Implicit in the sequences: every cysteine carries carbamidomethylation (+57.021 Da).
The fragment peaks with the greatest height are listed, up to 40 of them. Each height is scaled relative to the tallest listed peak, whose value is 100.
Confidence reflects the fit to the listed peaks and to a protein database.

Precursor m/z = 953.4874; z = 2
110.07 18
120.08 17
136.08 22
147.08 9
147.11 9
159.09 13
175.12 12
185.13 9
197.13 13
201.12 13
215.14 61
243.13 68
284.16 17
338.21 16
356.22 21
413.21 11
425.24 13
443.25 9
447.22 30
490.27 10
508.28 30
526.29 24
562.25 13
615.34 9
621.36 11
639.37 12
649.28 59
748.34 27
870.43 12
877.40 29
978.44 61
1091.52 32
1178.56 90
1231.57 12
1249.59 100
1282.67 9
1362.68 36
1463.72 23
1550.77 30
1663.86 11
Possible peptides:
  EILSTLASLTEVSDGNEK, 99%
PTMs: none; Elemental formula: C80H136N20O33; Share of listed intensity explained: 79%; Backbone bonds with an ion: 14 of 17; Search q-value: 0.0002; Residues whose order the peaks leave open: E1-I2, G15-E17
What each peak is:
1249.59	y12
1178.56	y11
243.13	b2
978.44	y9
215.14	a2
649.28	y6
1362.68	y13
1091.52	y10
1550.77	y15
447.22	y4
877.40	y8
748.34	y7
526.29	b5-H2O
1463.72	y14
356.22	b3
338.21	b3-H2O
425.24	b4-H2O
201.12	int. LS
562.25	y5
639.37	b6-H2O
1231.57	y12-H2O
1663.86	y16
443.25	b4
147.11	y1
185.13	int. LA

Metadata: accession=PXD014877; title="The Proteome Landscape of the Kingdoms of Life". Conditions of this sample: organism: Gallus gallus; fraction: high-pH fraction 7. Proteins were subjected to digestion with trypsin. Fragmentation: HCD; instrument: Q Exactive.